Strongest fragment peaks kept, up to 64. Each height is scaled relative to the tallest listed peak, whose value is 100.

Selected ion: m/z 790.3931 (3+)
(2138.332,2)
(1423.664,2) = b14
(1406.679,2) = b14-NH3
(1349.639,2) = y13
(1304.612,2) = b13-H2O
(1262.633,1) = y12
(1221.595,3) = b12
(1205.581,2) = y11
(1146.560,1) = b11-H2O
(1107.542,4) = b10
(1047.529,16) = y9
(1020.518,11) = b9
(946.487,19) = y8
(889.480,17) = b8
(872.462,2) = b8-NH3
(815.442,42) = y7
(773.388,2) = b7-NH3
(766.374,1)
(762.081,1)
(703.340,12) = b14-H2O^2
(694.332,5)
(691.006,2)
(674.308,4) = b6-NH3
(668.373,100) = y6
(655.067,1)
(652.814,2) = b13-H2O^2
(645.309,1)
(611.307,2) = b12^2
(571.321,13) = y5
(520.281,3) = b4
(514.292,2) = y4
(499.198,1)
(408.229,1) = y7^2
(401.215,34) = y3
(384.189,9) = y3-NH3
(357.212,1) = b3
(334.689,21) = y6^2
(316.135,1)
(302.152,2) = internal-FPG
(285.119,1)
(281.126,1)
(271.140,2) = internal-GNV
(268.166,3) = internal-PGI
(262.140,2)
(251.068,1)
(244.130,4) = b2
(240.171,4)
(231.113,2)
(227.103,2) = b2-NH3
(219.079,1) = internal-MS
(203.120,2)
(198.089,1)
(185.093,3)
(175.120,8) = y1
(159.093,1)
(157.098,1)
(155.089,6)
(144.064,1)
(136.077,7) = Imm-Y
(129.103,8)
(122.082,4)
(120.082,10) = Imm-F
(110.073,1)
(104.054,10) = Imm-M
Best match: KDLYGNVVMSGGTTMFPGIPER
Reliability: almost certain, 99%
Calculated monoisotopic mass: 2368.1555 Da
Backbone bonds with an ion: 16 of 21
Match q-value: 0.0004

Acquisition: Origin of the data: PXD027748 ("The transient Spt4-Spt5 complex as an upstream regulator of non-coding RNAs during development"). The sample comes from Paramecium tetraurelia. Conditions of this sample: material: whole-cell extract; time: beginning of sexual cycle (meiosis); medium: WGP medium, then starved; extract: anti-FLAG immunoprecipitate. The digest was prepared with trypsin. Spectra from Q Exactive.